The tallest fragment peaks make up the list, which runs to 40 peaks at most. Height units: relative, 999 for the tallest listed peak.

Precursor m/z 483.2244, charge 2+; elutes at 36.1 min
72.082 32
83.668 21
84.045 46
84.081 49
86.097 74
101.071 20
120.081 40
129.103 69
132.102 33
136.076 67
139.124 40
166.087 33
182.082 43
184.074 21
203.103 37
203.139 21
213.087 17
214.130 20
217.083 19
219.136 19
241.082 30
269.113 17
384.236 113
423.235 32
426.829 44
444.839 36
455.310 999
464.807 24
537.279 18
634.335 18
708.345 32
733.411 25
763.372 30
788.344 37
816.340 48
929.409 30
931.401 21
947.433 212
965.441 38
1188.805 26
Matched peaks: 132.102 -> y1 +L, 423.235 -> y4 +GPH, 537.279 -> y5 +N, 708.345 -> y7 +GN, 241.082 -> b2-NH3, 816.340 -> b8-H2O, 101.071 -> a1, 965.441 -> precursor, 84.045 -> immonium E-H2O, 86.097 -> immonium L/I
First choice: QEGNNGPHL
Confidence in the match: probable
Mods: none | Theoretical neutral mass: 964.4363 Da | Mass error: -2.1 ppm | Bonds covered: 4 of 8 | From protein: SWI/SNF-related matrix-associated actin-dependent regulator of chromatin subfamily A containing DEAD/H box 1 (SMARCAD1, Q9H4L7) | Species: Homo sapiens | Precursor neutral mass: 964.434 Da

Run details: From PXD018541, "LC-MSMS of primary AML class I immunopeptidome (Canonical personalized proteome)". The sample was sourced from Homo sapiens. Experimental condition: material: xenograft tumor from NSG mouse; clinical group: acute myeloid leukemia; extract: MHC class I peptides. The workflow contained no protease digestion step. Acquisition instrument: Q Exactive HF.